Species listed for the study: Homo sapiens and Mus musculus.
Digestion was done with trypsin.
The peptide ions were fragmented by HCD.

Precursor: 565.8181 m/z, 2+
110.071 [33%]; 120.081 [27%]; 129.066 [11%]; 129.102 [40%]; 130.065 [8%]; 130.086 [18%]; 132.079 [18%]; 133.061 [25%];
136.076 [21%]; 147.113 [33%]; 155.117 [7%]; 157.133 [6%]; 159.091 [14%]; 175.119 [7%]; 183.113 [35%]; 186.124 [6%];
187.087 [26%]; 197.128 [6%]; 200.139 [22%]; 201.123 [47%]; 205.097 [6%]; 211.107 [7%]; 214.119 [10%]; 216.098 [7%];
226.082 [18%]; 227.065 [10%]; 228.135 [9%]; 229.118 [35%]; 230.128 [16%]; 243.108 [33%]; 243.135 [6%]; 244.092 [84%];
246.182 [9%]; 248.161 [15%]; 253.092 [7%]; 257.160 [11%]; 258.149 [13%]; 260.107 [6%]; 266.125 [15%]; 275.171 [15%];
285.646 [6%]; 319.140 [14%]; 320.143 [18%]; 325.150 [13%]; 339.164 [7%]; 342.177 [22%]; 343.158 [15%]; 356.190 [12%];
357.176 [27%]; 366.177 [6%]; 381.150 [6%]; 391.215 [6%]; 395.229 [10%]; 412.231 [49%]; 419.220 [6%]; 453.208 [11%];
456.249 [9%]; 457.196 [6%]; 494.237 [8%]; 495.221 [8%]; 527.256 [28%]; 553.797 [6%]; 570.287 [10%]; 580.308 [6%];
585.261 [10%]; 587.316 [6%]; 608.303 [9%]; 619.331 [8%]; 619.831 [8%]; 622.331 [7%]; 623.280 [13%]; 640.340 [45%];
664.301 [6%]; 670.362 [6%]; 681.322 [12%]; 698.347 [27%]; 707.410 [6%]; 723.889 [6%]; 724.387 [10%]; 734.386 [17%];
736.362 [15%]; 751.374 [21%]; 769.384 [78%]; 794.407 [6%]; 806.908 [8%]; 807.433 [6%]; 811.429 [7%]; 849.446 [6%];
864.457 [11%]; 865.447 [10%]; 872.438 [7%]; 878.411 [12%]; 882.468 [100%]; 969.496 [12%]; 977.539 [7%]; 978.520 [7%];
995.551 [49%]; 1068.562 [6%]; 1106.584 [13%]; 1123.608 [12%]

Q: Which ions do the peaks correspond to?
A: y1 = 147.113 | b2 = 244.092 | b3 = 357.176 | b4 = 494.237 | b5 = 622.331 | y1-H2O = 129.102 | y1-NH3 = 130.086 | b2-H2O = 226.082 | b2-NH3 = 227.065 | b3-H2O = 339.164 | a2 = 216.098 | immonium H = 110.071 | immonium F = 120.081

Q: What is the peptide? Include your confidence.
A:
- NELHKFKSK | 98%
Likely co-fragmented peptide: IDQVNQLLELDHQK/3 at m/z 564.97, with b2 = 229.118 | y2 = 275.171 | y3 = 412.231 | y4 = 527.256 | b5 = 570.287 | y5 = 640.340 | b6 = 698.347 | y6 = 769.384 | b7 = 811.429 | y7 = 882.468 | y8 = 995.551 | y9 = 1123.608